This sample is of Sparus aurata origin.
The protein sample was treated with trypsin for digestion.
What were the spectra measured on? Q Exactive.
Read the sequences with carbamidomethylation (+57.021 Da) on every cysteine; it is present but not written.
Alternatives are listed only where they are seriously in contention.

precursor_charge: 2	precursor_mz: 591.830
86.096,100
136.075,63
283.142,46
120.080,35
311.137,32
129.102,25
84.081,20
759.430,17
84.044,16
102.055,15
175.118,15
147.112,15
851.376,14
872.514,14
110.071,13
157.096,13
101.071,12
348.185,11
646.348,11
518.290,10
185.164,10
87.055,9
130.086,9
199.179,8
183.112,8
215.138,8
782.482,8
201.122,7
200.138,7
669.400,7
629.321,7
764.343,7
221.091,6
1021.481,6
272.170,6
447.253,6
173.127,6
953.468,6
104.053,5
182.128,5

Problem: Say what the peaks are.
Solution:
y_1 +K 147.112
y_3 +NS 348.185
y_4 +V 447.253
y_5 +A 518.290
y_6 +Q 646.348
y_7 +I 759.430
y_8 +I 872.514
b_2 +YF 311.137
y_1-H2O 129.102
y_1-NH3 130.086
y_6-NH3 629.321
a_2 283.142
immonium Q-NH3 84.044
immonium K-NH3 84.081
immonium L/I 86.096
immonium N 87.055
immonium Q 101.071
immonium F 120.080
immonium Y 136.075

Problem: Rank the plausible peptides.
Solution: YFIIQAVNSK
Certainty: near certain, 99%

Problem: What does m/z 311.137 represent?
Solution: The ion observed at m/z 311.137 is b_2. It represents the first 2 residues (YF), charge 1+.

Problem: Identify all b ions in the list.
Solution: b2.

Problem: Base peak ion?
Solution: m/z 86.096 is labelled immonium L/I, which refers to the immonium ion of leucine or isoleucine.

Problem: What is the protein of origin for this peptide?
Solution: Protein O-glucosyltransferase 3 (POGLUT3, A0A671VSL9), residues 62 to 71.